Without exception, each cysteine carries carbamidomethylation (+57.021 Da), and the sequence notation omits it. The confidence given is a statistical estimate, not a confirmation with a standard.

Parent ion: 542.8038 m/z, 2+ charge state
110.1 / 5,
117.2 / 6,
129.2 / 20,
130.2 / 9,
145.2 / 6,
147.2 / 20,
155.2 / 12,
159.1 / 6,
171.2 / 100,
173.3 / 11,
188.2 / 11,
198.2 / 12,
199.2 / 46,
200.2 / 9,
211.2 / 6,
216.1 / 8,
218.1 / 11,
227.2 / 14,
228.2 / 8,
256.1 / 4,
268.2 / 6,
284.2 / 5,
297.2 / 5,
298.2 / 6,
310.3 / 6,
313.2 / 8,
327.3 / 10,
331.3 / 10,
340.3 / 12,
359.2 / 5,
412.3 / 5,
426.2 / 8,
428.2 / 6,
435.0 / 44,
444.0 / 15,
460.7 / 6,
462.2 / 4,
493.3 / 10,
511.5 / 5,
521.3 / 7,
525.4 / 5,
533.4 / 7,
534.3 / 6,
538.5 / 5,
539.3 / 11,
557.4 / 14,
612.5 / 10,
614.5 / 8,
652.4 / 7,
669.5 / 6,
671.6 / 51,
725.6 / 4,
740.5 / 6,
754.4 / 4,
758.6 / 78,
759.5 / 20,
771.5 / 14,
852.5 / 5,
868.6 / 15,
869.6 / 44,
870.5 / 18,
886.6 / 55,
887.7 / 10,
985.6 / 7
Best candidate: VVQSGGPELAK
Confidence: 99%
Elemental formula: C47H81N13O16 | Error: +0.6 ppm | Explained intensity: 62% | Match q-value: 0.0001 | Protein: ABC transporter, ATP-binding protein, Ycf16 family (DR_2107, Q9RSL7) | Observed mass: 1083.593 Da | Order not shown by the fragments: P7-E8
Fragment ions: 129.2 is y1-18 | 147.2 is y1 | 171.2 is a2 | 199.2 is b2 | 218.1 is y2 | 310.3 is b3-17 | 313.2 is y3-18 | 327.3 is b3 | 331.3 is y3 | 435.0 is y9-18^2+ | 444.0 is y9^2+ | 493.3 is y10^2+ | 539.3 is y5-18 | 557.4 is y5 | 614.5 is y6 | 671.6 is y7 | 740.5 is y8-18 | 754.4 is b8 | 758.6 is y8 | 759.5 is y8 M+1 | 886.6 is y9 | 887.7 is y9 M+1 | 985.6 is y10

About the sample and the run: Enzyme used for proteolysis: trypsin. MS/MS fragmentation: HCD. The fragment scans are low resolution (about ±0.5 m/z).